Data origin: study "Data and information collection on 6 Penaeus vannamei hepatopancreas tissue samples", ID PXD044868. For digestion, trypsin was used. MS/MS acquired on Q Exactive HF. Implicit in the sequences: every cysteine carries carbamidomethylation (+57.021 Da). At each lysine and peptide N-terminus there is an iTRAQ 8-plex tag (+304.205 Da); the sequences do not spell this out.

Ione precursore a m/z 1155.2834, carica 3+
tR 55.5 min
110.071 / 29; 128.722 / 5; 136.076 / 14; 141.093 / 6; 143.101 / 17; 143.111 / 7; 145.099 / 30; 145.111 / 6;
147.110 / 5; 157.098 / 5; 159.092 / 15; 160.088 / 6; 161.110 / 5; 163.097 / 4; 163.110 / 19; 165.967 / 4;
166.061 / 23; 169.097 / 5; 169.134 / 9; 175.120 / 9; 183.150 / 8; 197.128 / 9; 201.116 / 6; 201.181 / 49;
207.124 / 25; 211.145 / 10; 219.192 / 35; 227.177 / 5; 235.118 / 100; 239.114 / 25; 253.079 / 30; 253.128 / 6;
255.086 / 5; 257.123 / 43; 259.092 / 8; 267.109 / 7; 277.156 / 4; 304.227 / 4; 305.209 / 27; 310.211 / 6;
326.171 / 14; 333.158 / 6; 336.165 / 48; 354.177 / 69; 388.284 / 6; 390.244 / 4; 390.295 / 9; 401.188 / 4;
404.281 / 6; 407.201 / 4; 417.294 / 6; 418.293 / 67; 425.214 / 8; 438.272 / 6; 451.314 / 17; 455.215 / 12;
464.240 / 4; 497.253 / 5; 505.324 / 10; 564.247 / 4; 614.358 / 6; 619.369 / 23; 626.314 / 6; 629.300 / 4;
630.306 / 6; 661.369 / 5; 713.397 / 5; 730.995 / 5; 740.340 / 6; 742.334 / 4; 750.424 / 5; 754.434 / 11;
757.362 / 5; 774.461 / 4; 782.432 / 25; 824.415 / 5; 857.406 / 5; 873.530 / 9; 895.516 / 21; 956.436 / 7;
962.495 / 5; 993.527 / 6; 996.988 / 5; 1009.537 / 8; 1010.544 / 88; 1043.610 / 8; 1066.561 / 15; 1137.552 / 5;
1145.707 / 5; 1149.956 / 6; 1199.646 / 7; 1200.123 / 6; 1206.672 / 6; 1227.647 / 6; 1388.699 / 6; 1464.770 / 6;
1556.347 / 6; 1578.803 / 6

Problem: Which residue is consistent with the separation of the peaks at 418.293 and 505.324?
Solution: The difference is 87.031, which corresponds to serine (S), residue mass 87.032.

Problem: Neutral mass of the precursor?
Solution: Mass (neutral) 3462.828 Da, computed as (m/z − 1.00728) × 3.

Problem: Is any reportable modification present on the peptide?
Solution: The answer is no.

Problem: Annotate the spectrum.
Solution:
257.123	y2 +HT
354.177	y3 +P
425.214	y4 +A
629.300	y6 +GF
757.362	y7 +Q
1066.561	y10 +PIV
1227.647	y19++
418.293	b1 +L
505.324	b2 +S
619.369	b3 +N
782.432	b4 +Y
895.516	b5 +L
1010.544	b6 +D
1206.672	b8 +PV
1464.770	b10 +EE
1199.646	b15++
239.114	y2-H2O
336.165	y3-H2O
407.201	y4-H2O
740.340	y7-NH3
993.527	b6-NH3
390.295	a1
754.434	a4
169.097	int AP
169.134	int PV-CO
183.150	int PI-CO
197.128	int PV
207.124	int PH-CO
211.145	int PI
235.118	int PH
259.092	int EE
310.211	int PIV
326.171	int LDP
333.158	int QGF
438.272	int PIVQ
455.215	int PVEE
110.071	immonium H
136.076	immonium Y
159.092	immonium W
305.209	cleaved tag

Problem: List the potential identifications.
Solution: LSNYLDPVEELSWDKPIVQGFAPHT
Chance of being right: 99%
Also possible: nothing close

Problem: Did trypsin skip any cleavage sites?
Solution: No missed cleavages.

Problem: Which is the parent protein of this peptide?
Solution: Hemocyanin subunit L1 (A0A059TGC6), residues 259 to 283 (shared; other genes: 4).